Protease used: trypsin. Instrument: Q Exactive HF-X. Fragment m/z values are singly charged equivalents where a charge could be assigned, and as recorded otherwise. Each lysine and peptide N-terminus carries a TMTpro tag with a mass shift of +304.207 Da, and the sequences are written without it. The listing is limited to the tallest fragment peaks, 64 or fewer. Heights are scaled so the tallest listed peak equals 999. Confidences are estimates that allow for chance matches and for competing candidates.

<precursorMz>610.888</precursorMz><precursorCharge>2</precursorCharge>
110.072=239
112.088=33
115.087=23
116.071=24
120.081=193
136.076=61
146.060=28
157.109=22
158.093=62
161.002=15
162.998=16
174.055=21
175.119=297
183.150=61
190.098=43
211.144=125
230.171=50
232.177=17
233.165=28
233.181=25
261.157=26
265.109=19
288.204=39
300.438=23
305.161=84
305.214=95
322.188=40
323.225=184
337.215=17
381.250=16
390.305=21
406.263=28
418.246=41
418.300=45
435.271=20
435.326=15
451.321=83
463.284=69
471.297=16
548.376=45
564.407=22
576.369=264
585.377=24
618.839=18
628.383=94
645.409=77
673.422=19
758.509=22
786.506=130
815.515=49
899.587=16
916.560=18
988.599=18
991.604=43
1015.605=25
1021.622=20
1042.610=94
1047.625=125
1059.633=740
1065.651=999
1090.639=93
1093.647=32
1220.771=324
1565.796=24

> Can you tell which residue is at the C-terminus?
It is arginine (R).

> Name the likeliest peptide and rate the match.
TGLPLIFR, confident, 99%

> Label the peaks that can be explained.
  112.088 Imm-R-NH3
  120.081 Imm-F
  157.109 y1-H2O
  158.093 y1-NH3
  175.119 y1
  305.161 y2-NH3
  305.214 cleaved tag
  322.188 y2
  381.250 int GLPL
  406.263 b1
  418.246 y3-NH3
  435.271 y3
  463.284 b2
  471.297 int PLIF
  548.376 a3
  576.369 b3
  628.383 y5-NH3
  645.409 y5
  673.422 b4
  758.509 a5
  786.506 b5
  815.515 y7
  899.587 b6
  1220.771 prec

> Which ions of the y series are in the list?
y1, y2, y3, y5 and y7.

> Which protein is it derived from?
Intermembrane lipid transfer protein VPS13D (VPS13D, Q5THJ4), residues 3290 to 3297.

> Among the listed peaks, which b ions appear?
b1, b2, b3, b4, b5 and b6.